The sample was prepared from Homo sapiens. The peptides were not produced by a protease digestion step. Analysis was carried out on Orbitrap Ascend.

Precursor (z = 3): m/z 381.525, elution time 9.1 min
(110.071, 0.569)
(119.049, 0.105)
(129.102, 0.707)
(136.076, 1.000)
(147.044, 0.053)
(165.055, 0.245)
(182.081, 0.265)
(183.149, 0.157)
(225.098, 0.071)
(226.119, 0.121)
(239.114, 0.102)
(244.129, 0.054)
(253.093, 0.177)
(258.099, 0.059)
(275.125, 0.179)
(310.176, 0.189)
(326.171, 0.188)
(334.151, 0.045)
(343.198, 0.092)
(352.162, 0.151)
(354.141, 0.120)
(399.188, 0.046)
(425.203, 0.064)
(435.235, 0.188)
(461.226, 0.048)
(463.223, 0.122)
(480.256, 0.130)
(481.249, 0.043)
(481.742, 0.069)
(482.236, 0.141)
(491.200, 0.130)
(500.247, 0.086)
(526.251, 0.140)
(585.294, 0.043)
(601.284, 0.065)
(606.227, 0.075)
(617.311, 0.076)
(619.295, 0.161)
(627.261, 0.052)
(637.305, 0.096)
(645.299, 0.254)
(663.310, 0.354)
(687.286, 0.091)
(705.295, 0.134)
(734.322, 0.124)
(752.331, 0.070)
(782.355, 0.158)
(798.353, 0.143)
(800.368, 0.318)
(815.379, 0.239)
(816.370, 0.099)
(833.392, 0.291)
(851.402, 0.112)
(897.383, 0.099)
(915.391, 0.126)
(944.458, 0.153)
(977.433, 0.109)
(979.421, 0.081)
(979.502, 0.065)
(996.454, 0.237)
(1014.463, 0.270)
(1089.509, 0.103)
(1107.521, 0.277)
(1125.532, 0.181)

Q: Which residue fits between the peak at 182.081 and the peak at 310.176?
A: The step is 128.095; lysine (K) has residue mass 128.095 and matches it.

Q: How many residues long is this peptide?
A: Number of residues: 9.

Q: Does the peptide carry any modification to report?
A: No, there is none to report.

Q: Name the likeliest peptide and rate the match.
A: KVDHHTDKY
Reliability: 99%
Could also be: none in contention

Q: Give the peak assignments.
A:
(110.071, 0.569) [imm. H]
(119.049, 0.105) [n/a]
(129.102, 0.707) [n/a]
(136.076, 1.000) [imm. Y]
(147.044, 0.053) [n/a]
(165.055, 0.245) [n/a]
(182.081, 0.265) [y1]
(183.149, 0.157) [n/a]
(225.098, 0.071) [internal-DH-CO]
(226.119, 0.121) [n/a]
(239.114, 0.102) [internal-HT]
(244.129, 0.054) [internal-DK]
(253.093, 0.177) [internal-DH]
(258.099, 0.059) [n/a]
(275.125, 0.179) [internal-HH]
(310.176, 0.189) [y2]
(326.171, 0.188) [b3-NH3]
(334.151, 0.045) [n/a]
(343.198, 0.092) [b3]
(352.162, 0.151) [internal-VDH]
(354.141, 0.120) [internal-HTD]
(399.188, 0.046) [n/a]
(425.203, 0.064) [y3]
(435.235, 0.188) [n/a]
(461.226, 0.048) [n/a]
(463.223, 0.122) [n/a]
(480.256, 0.130) [b4]
(481.249, 0.043) [b8 2+]
(481.742, 0.069) [n/a]
(482.236, 0.141) [internal-HTDK]
(491.200, 0.130) [internal-DHHT]
(500.247, 0.086) [n/a]
(526.251, 0.140) [y4]
(585.294, 0.043) [n/a]
(601.284, 0.065) [n/a]
(606.227, 0.075) [n/a]
(617.311, 0.076) [b5]
(619.295, 0.161) [n/a]
(627.261, 0.052) [n/a]
(637.305, 0.096) [n/a]
(645.299, 0.254) [y5-H2O]
(663.310, 0.354) [y5]
(687.286, 0.091) [n/a]
(705.295, 0.134) [n/a]
(734.322, 0.124) [n/a]
(752.331, 0.070) [n/a]
(782.355, 0.158) [y6-H2O]
(798.353, 0.143) [n/a]
(800.368, 0.318) [y6]
(815.379, 0.239) [b7-H2O]
(816.370, 0.099) [b7-NH3]
(833.392, 0.291) [b7]
(851.402, 0.112) [n/a]
(897.383, 0.099) [y7-H2O]
(915.391, 0.126) [y7]
(944.458, 0.153) [b8-NH3]
(977.433, 0.109) [n/a]
(979.421, 0.081) [n/a]
(979.502, 0.065) [n/a]
(996.454, 0.237) [y8-H2O]
(1014.463, 0.270) [y8]
(1089.509, 0.103) [n/a]
(1107.521, 0.277) [n/a]
(1125.532, 0.181) [n/a]

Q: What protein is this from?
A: Coagulation factor XIII A chain (F13A1, P00488), residues 62 to 70.

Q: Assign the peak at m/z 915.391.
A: The signal at m/z 915.391 corresponds to y7, namely the last 7 residues (DHHTDKY), charge 1+.

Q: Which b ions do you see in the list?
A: b3, b4, b5, b7 and b8.

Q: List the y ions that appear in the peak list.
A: y1, y2, y3, y4, y5, y6, y7 and y8.